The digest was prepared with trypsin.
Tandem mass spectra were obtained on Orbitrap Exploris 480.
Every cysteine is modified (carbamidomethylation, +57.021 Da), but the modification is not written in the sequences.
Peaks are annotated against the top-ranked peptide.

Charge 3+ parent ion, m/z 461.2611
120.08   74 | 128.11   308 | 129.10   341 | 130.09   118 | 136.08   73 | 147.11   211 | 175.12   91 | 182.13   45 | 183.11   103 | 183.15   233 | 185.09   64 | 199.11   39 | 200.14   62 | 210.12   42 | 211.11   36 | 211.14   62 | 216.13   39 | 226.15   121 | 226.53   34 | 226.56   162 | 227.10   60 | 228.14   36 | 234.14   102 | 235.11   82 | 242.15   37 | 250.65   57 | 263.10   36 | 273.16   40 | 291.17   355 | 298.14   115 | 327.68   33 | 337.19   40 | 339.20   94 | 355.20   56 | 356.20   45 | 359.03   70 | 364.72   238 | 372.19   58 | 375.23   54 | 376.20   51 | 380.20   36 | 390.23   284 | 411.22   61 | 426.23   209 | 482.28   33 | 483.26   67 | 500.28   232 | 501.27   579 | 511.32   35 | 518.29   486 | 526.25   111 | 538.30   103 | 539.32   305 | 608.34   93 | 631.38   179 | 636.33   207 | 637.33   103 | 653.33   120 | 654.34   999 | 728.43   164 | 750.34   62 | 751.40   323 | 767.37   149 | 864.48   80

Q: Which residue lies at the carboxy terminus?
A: Lysine (K).

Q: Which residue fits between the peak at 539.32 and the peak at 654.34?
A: Delta = 115.02; match: aspartate (D) (residue mass 115.03).

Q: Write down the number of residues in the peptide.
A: 13 residues.

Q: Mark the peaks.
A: {"y1": 147.11, "y2": 234.14, "y3": 291.17, "y4": 390.23, "y5": 518.29, "y6": 631.38, "y7": 728.43, "y7++": 364.72, "b2": 226.15, "b3": 355.20, "b4": 426.23, "b5": 539.32, "b6": 654.34, "b6++": 327.68, "b7": 751.40, "b7++": 376.20, "b8": 864.48, "y1-H2O": 129.10, "y1-NH3": 130.09, "y2-H2O": 216.13, "y3-H2O": 273.16, "y5-H2O": 500.28, "y5-NH3": 501.27, "y5-H2O++": 250.65, "y7-NH3++": 356.20, "b3-H2O": 337.19, "b6-H2O": 636.33, "a5": 511.32, "internal PI-CO": 183.15, "internal PE-CO": 199.11, "internal QV-CO": 200.14, "internal PI": 211.14, "internal PE": 227.10, "internal QV": 228.14, "internal IQ": 242.15, "internal PEA": 298.14, "internal PIQ": 339.20, "internal QVGS": 372.19, "internal PEAL": 411.22, "internal PEALD": 526.25}

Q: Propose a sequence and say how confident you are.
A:
1) KPEALDPIQVGSK (0.99)

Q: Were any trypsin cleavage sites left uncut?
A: It has none.

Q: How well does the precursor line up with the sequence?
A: Expected m/z 461.2610; deviation +0.1 ppm.